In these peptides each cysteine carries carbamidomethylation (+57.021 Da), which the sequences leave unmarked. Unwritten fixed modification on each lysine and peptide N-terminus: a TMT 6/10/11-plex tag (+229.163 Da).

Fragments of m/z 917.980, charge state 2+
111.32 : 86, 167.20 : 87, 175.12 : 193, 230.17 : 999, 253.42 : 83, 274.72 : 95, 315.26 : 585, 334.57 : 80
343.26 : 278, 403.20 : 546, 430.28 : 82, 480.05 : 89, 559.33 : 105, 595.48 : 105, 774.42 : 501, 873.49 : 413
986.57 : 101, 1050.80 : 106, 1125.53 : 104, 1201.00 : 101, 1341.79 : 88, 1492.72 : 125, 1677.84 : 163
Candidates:
  ISETNVILSMDNNR: 99%
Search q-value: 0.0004
Taxon: Homo sapiens
Precursor neutral mass: 1833.945 Da
Termini: one end was not made by the enzyme
Order not shown by the fragments: T4-N5, L8-D11
Fragment assignments:
- 175.12: y1
- 230.17: cleaved tag
- 315.26: a1
- 343.26: b1
- 403.20: y3
- 430.28: b2
- 559.33: b3
- 774.42: b5
- 873.49: b6
- 986.57: b7
- 1492.72: y13

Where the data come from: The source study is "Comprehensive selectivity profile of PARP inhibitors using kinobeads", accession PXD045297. The sample was taken from Homo sapiens. Sample details: material: lysate mix of HEK293, K-562, HepG2 cells and placenta; method: kinobeads pull-down, TMT labelled. Protein cleavage by trypsin.